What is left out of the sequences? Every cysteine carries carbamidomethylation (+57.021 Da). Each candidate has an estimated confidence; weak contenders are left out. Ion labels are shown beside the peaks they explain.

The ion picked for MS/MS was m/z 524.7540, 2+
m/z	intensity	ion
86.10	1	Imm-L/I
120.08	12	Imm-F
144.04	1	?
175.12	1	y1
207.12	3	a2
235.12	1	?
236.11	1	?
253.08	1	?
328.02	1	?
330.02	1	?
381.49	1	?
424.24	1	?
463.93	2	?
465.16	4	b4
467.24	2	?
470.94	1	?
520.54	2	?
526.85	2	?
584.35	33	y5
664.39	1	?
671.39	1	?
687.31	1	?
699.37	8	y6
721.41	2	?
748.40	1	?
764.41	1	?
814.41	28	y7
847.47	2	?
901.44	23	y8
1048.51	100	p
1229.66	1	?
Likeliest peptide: FSDDPQLAR, probability 99%
Mods: none
Formula: C45H69N13O16
Calculated monoisotopic mass: 1047.4985 Da
Error: -4.8 ppm
Matched intensity: 89%
Bonds covered: 5 of 8
Residues whose order the peaks leave open: P5-A8

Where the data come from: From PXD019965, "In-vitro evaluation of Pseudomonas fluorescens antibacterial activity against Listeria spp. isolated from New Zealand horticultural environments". Sample organism: Pseudomonas fluorescens. Pseudomonas fluorescens isolates from an apple packhouse that inhibit Listeria on solid media were profiled by whole-cell lysate proteomics to compare secretion system proteins, especially the type VI secretion system, among strains. Four strains were analysed. Cultures grown 24 h in BHI broth, pelleted; whole-cell lysates urea-denatured, cysteines alkylated with iodoacetamide, trypsin digested; nanoLC-MS/MS on TripleTOF 6600 with information-dependent acquisition, ProteinPilot search against UniProt P. fluorescens. Sample conditions: material: cells; medium: BHI broth; time: 24 h growth; extract: whole-cell lysate, tryptic digest. Protease for the digest: trypsin. The measurements were made on TripleTOF 6600.